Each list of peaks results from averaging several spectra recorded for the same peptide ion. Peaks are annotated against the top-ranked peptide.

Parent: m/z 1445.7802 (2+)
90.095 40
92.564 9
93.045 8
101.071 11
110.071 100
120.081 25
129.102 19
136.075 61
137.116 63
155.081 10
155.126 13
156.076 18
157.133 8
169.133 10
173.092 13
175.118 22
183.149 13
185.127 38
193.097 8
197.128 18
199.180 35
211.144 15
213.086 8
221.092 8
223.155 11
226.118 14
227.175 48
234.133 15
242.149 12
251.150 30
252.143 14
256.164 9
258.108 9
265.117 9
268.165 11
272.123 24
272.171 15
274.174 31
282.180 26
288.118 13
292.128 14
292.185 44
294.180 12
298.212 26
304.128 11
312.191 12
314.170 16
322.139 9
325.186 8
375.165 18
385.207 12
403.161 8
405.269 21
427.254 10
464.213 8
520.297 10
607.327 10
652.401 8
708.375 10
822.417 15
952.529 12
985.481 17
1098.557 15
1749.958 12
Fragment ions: 155.13 = y1 +K[+8.0142]; 292.19 = y2 +H; 405.27 = y3 +L; 520.30 = y4 +D; 607.33 = y5 +S; 708.38 = y6 +T; 822.42 = y7 +N; 985.48 = y8 +Y; 1098.56 = y9 +L; 1749.96 = y15; 227.18 = b2 +LL; 298.21 = b3 +A; 427.25 = b4 +E; 137.12 = y1-H2O; 274.17 = y2-H2O; 199.18 = a2; 258.11 = int(EAG); 272.12 = int(AEA); 288.12 = int(TAD); 292.13 = int(AGY); 294.18 = int(PLT-H2O); 304.13 = int(GYT-H2O); 312.19 = int(PLT); 314.17 = int(LAE); 322.14 = int(GYT); 385.21 = int(LAEA); 652.40 = int(PLTINL); 110.07 = imm. H; 136.08 = imm. Y
Ranked matches: {"LLAEAGYTADK[+8.0142]PLTINLLYNTSDLHK[+8.0142]": "99%"}
Chemical formula: C118[13C]12H208N28[15N]4O41; Calculated monoisotopic mass: 2889.5459 Da; Backbone bonds with an ion: 13 of 25; Organism: Escherichia coli; Residues the ladder does not order: A5-K11, P12-L17

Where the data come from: The sample was sourced from Escherichia coli. The method of fragmentation was HCD.